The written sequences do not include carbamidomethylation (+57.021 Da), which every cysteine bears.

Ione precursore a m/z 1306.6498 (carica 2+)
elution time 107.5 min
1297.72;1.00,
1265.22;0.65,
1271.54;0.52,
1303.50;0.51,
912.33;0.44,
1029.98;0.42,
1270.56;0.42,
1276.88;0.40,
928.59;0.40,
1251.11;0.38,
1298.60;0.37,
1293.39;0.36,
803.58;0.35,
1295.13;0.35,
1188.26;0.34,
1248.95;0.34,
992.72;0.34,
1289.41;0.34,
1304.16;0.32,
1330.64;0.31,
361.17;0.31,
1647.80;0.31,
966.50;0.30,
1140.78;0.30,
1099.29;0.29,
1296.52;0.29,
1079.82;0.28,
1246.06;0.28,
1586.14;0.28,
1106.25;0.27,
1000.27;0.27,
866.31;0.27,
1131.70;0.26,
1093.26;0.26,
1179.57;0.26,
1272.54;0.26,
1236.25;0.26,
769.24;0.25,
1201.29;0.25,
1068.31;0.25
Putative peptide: SLDDLFVHTLQDVYYAENQITK - uncertain, 60%
Labelled peaks:
  361.17 y3
  803.58 y7
  912.33 y15++
  966.50 y8
  1297.72 prec-H2O++

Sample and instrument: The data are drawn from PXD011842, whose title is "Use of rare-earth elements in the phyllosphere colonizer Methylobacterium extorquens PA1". The sample originates from Methylorubrum extorquens PA1. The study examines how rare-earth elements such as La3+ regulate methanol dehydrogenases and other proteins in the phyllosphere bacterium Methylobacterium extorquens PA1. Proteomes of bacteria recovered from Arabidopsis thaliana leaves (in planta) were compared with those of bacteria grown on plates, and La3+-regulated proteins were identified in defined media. The sample: strain: PA1; material: bacterial cells; setting: in planta (Arabidopsis thaliana phyllosphere). The digest was prepared with trypsin. Fragmentation: HCD; instrument: Orbitrap Fusion. Fragments were measured at unit resolution, so match them within 0.5 m/z.